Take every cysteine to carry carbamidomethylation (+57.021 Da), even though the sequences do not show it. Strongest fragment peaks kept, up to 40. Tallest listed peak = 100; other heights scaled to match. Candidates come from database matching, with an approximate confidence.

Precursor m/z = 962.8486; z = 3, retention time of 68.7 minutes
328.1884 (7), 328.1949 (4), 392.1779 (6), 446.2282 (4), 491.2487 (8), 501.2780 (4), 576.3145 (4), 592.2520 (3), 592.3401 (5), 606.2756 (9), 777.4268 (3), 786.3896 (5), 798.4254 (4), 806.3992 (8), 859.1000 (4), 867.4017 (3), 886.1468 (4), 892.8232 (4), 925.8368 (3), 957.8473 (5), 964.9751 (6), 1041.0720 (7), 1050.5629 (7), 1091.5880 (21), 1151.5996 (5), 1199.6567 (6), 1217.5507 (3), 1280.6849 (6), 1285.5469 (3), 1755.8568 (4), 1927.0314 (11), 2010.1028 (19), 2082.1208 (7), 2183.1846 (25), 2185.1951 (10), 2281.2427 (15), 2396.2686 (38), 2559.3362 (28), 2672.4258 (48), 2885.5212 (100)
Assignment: DVLYDVTALEDKFLITTNKDALNFK
Posterior probability: 0.90
Other contenders: none
Modifications: none; Molecular formula: C132H208N30O42; Monoisotopic mass: 2885.5062 Da; Precursor error: +6.1 ppm; Intensity explained: 49%; Measured neutral mass: 2885.524 Da; Order not fixed by the main ion series: D1-V2, L9-I15, T17-D20, A21-K25
Peaks accounted for: 2672.4258 y23, 2396.2686 y21, 2559.3362 y22, 1091.5880 y19^2, 2010.1028 y17, 2281.2427 y20, 606.2756 b5, 491.2487 b4, 806.3992 b7, 328.1884 b3, 1050.5629 y9, 1041.0720 y18^2, 592.3401 y5, 1151.5996 y10, 576.3145 y10^2

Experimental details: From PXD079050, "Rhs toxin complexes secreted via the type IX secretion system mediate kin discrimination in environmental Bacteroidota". This sample is of Chryseobacterium nematophagum origin. Sample conditions: material: culture supernatant (secreted proteins); time: overnight culture; extract: TCA precipitation. The protein sample was treated with trypsin for digestion. Acquisition was done on timsTOF HT.